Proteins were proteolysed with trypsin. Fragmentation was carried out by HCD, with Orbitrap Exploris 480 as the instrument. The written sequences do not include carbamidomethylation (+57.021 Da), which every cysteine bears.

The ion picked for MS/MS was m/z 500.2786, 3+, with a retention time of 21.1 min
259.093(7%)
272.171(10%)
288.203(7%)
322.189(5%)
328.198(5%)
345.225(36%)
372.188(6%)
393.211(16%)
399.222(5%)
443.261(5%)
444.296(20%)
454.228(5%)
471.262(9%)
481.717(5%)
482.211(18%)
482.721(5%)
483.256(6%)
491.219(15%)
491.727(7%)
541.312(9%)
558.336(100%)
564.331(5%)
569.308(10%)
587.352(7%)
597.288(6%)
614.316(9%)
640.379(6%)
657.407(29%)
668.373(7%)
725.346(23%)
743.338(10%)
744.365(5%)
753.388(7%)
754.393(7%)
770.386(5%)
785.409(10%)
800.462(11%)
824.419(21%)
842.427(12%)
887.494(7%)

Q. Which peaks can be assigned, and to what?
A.
345.225	y3 +IGR
444.296	y4 +V
558.336	y5 +N
657.407	y6 +V
564.331	y10²⁺
259.093	b2 +EE
842.427	b7
328.198	y3-NH3
541.312	y5-NH3
640.379	y6-NH3
597.288	b5-H2O
725.346	b6-H2O
824.419	b7-H2O
372.188	int(KDQ)

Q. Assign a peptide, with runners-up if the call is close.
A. EEIKDQVVNVIGR - confident, 99%